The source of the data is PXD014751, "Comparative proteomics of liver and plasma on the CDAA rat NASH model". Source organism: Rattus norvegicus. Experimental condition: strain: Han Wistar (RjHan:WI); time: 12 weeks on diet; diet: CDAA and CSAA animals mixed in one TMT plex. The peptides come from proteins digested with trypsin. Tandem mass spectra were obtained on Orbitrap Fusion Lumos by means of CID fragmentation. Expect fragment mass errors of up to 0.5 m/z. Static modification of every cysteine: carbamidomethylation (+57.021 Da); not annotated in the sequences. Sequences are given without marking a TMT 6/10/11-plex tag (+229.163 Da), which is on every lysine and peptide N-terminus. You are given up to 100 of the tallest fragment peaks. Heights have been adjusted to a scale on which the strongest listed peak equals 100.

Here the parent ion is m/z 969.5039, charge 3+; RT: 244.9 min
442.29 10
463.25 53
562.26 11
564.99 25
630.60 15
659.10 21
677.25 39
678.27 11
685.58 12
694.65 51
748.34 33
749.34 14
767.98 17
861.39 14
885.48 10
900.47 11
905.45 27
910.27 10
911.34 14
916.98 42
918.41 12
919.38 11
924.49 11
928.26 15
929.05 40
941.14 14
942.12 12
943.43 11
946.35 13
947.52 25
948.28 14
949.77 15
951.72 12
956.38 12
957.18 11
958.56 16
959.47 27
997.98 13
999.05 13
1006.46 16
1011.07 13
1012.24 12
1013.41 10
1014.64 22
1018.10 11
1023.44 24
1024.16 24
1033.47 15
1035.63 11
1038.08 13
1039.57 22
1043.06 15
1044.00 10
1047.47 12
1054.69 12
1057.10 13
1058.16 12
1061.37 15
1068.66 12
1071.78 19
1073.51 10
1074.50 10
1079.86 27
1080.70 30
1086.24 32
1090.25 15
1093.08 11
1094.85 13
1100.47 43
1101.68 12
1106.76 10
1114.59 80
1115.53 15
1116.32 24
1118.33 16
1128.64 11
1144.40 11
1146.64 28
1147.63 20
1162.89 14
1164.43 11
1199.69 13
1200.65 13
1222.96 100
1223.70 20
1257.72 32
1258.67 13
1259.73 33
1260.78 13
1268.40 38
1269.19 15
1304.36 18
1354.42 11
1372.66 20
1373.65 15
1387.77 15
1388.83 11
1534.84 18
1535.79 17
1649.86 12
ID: LVSATSGTTVLGAFDPLDAIADVCQR
Certainty: secure
Modifications: only the fixed ones | Formula: C123[13C]4H209N32[15N]O42S | Calculated monoisotopic mass: 2905.5058 Da | Precursor error: -5.5 ppm | Matched intensity: 35% | Cleavages seen: 12 of 25 | Peptide ends: one end was not made by the enzyme
Ion assignments: 442.29 b2 | 463.25 y3 | 562.26 y4 | 677.25 y5 | 678.27 y5 13C | 685.58 b13-H2O^2 | 694.65 b13^2 | 748.34 y6 | 749.34 y6 13C | 767.98 b14^2 | 861.39 y7 | 1014.64 b19-H2O^2 | 1047.47 y9 | 1106.76 b21-H2O^2 | 1128.64 b10-H2O | 1146.64 b10 | 1147.63 b10 13C | 1222.96 b23^2 | 1257.72 y11 | 1258.67 y11 13C | 1259.73 b11 | 1260.78 b11 13C | 1372.66 y12 | 1373.65 y12 13C | 1387.77 b13 | 1388.83 b13 13C | 1534.84 b14 | 1535.79 b14 13C | 1649.86 b15